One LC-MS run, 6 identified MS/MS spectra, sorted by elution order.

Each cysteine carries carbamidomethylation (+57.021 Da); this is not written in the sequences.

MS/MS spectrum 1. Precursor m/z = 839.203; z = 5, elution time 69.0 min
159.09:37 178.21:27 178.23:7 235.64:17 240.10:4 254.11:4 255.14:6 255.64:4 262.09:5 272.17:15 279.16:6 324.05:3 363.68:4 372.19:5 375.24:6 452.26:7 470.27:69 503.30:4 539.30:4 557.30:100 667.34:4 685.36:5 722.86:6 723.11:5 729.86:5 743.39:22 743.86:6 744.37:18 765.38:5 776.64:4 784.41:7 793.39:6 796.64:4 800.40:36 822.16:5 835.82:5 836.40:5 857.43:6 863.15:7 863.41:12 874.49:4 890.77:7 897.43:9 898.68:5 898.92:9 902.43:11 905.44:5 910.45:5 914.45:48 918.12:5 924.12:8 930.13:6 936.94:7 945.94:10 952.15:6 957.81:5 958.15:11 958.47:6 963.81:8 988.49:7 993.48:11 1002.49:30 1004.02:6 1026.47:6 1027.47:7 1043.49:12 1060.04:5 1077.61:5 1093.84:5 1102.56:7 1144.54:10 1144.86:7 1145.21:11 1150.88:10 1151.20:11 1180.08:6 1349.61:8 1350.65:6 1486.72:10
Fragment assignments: 159.09 = immonium W, 235.64 = y4 2+, 255.14 = y2-NH3, 262.09 = internal TC, 272.17 = y2, 279.16 = y5 2+, 363.68 = y6-NH3 2+, 372.19 = y6 2+, 375.24 = b3, 452.26 = y4-H2O, 470.27 = y4, 503.30 = b4, 557.30 = y5, 743.39 = y6, 743.86 = b13 2+, 800.40 = y7, 874.49 = b8, 897.43 = y8-NH3, 902.43 = b16 2+, 914.45 = y8, 936.94 = b17-H2O 2+, 945.94 = b17 2+, 993.48 = b18-H2O 2+, 1002.49 = b18 2+, 1026.47 = y9-NH3, 1027.47 = y9-NH3 M+1, 1043.49 = y9, 1144.54 = y10, 1486.72 = b13
Peptide: KFVQGNTVEVSCHPGYSLPKEQTTVTCTENGWSPTPR (prob. 90%)
Formula: C181H279N51O60S2
Explained intensity: 60%
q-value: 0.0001
Measured neutral mass: 4190.979 Da

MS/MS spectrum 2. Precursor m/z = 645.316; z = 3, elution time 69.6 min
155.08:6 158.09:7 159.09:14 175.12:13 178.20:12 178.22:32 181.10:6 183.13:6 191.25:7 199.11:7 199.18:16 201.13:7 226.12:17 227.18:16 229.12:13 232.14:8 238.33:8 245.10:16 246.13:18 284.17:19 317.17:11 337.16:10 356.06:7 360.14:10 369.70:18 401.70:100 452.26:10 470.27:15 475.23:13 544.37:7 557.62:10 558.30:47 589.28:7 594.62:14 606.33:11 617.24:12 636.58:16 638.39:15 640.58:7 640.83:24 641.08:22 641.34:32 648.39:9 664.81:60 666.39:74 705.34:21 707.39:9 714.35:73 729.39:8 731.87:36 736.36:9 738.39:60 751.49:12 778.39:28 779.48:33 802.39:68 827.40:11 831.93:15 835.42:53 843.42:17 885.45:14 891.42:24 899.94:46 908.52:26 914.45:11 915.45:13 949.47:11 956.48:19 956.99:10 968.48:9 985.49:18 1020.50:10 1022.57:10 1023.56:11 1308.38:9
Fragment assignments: 158.09 = y1-NH3, 175.12 = y1, 199.18 = a2, 227.18 = b2, 360.14 = internal ETE, 369.70 = y8-CH4SO 2+, 401.70 = y8 2+, 475.23 = y9 2+, 558.30 = y6, 641.34 = y7-CH4SO, 705.34 = y7, 738.39 = y8-CH4SO, 802.39 = y8, 843.42 = b7, 914.45 = b8, 949.47 = y9, 985.49 = b9, 1020.50 = y10
Peptide: LLETEEQAAFPM[+15.9949]GGATPR (prob. 90%)
Formula: C83H132N22O29S
Explained intensity: 32%
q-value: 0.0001
Measured neutral mass: 1932.926 Da

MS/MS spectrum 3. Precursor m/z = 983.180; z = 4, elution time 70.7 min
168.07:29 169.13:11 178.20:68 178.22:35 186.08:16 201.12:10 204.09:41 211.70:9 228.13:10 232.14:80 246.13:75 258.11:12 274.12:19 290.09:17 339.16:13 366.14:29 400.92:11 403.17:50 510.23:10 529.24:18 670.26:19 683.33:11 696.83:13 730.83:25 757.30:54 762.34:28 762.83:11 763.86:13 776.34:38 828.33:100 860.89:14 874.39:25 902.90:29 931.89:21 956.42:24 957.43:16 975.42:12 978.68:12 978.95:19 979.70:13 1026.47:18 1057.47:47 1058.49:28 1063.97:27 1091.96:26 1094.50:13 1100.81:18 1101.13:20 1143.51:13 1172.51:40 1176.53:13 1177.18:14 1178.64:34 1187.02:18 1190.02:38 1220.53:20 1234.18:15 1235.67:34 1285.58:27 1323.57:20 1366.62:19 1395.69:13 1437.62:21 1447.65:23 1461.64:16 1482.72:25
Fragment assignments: 232.14 = y2, 246.13 = a2, 274.12 = b2, 403.17 = b3, 510.23 = y4, 529.24 = y9 2+, 670.26 = y5, 757.30 = y6, 776.34 = b12 2+, 828.33 = y7, 874.39 = b14 2+, 902.90 = b15 2+, 956.42 = y8, 975.42 = b16-H2O 2+, 978.68 = parent-H2O 4+, 1026.47 = b17-NH3 2+, 1057.47 = y9, 1058.49 = b27 3+, 1091.96 = y19 2+, 1143.51 = y29 3+, 1172.51 = y10, 1176.53 = y30 3+, 1190.02 = y21 2+, 1285.58 = y11
Peptide: CLEVEGHRLCHCPVGYTGPFCDLDTKASCYDGR (prob. 90%)
Formula: C164H249N49O54S5
Explained intensity: 49%
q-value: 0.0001
Measured neutral mass: 3928.691 Da

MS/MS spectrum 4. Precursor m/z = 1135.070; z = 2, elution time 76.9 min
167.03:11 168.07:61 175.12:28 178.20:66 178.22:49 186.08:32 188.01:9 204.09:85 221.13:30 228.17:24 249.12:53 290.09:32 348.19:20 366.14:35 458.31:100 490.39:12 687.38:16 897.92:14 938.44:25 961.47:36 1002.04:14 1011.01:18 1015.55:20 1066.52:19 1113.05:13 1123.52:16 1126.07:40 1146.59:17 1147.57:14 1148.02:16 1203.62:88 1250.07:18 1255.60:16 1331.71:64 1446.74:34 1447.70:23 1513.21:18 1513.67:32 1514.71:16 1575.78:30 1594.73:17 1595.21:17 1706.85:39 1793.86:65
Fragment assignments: 175.12 = y1, 221.13 = a2, 228.17 = internal VK, 249.12 = b2, 348.19 = b3, 458.31 = y4, 687.38 = y6, 938.44 = b8, 961.47 = y17 2+, 1011.01 = y18 2+, 1015.55 = y9, 1066.52 = b9, 1123.52 = b10, 1126.07 = parent-H2O 2+, 1146.59 = y10, 1203.62 = y11, 1331.71 = y12, 1446.74 = y13, 1575.78 = y14, 1793.86 = y16
Peptide: TFVKSMEDKGMTNINDGLLR (prob. 99%)
Formula: C96H161N27O32S2
Explained intensity: 53%
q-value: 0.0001
Measured neutral mass: 2268.125 Da

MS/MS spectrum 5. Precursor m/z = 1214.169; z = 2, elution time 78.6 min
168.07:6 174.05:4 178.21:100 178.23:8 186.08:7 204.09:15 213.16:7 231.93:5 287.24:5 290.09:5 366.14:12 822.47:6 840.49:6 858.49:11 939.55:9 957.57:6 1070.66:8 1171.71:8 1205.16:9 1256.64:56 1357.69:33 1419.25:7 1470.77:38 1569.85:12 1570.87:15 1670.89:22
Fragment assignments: 213.16 = b2, 840.49 = b8-H2O, 858.49 = b8, 939.55 = b9-H2O, 957.57 = b9, 1070.66 = b10, 1171.71 = b11, 1205.16 = parent-H2O 2+, 1256.64 = y12, 1357.69 = y13, 1470.77 = y14, 1569.85 = y15, 1670.89 = y16
Peptide: LVLSSEKTVLTPATSHMGSVTIR (prob. 90%)
Formula: C105H183N29O34S
Explained intensity: 53%
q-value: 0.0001
Measured neutral mass: 2426.323 Da

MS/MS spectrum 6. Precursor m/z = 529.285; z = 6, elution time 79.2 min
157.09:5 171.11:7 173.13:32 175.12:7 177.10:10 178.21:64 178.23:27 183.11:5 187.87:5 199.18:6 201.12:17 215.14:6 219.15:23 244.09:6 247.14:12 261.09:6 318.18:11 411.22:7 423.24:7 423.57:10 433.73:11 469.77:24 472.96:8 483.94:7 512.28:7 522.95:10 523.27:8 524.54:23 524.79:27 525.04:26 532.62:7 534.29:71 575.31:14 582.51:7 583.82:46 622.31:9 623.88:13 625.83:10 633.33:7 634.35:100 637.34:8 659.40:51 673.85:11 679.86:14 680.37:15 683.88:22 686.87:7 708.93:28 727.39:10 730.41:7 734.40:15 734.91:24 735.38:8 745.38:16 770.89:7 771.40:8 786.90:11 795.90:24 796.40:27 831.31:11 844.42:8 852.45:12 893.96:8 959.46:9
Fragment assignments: 171.11 = internal GL, 173.13 = internal TV-CO, 175.12 = y1, 183.11 = internal TV-H2O, 201.12 = internal TV, 215.14 = internal TI, 219.15 = a2, 244.09 = internal DQ, 247.14 = b2, 318.18 = b3, 423.24 = y11 3+, 423.57 = y11 3+ M+1, 469.77 = y8 2+, 534.29 = y9 2+, 575.31 = y10-NH3 2+, 583.82 = y10 2+, 625.83 = y11-NH3 2+, 634.35 = y11 2+, 637.34 = b11 2+, 683.88 = y12 2+, 734.40 = y13 2+, 734.91 = y13 2+ M+1, 745.38 = b13 2+, 786.90 = b14-H2O 2+, 795.90 = b14 2+, 796.40 = b14 2+ M+1, 852.45 = b15 2+, 893.96 = b16-H2O 2+
Peptide: VFALDQKMRPSTDTITVTVENSHGLRVR (prob. 90%)
Formula: C136H228N42O43S
Explained intensity: 54%
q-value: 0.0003
Measured neutral mass: 3169.666 Da

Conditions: The sample was prepared from Macaca mulatta. The sample: material: depleted plasma; health: cortical injury of primary motor cortex; time: 14 days after injury (before second infusion). The proteins had been digested by trypsin. How were the spectra acquired? On Orbitrap Fusion Lumos, using HCD.